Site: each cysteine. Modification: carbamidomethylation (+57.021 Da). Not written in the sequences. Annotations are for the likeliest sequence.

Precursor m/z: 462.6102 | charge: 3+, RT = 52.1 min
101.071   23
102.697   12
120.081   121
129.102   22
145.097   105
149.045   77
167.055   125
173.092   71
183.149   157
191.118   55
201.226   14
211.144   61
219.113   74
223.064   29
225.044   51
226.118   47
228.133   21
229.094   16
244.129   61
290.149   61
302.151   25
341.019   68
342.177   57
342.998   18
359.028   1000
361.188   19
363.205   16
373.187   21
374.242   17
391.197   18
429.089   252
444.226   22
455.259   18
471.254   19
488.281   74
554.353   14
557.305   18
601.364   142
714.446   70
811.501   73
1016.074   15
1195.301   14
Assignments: immonium F 120.081 | y1-H2O 129.102 | a2 145.097 | b2 173.092 | b3-H2O 226.118 | b3 244.129 | int(AAF) 290.149 | int(INN) 342.177 | int(AAFA) 361.188 | b4-H2O 373.187 | y3 374.242 | b4 391.197 | b5-H2O 444.226 | int(IINN) 455.259 | y4-NH3 471.254 | y4 488.281 | b6-H2O 557.305 | y5 601.364 | y6 714.446 | y7 811.501
Top hit: TAAFALPIINNLK
Estimated confidence: 0.99
Mods: none; Chemical formula: C65H108N16O17; Monoisotopic mass: 1384.8078 Da; Mass error: +0.7 ppm; Matched intensity: 33%; Bond coverage: 8 of 12; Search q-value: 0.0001; Precursor neutral mass: 1384.809 Da

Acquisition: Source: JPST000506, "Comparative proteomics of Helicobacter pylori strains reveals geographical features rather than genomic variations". The sample: organism: Helicobacter pylori. The protein sample was treated with trypsin for digestion.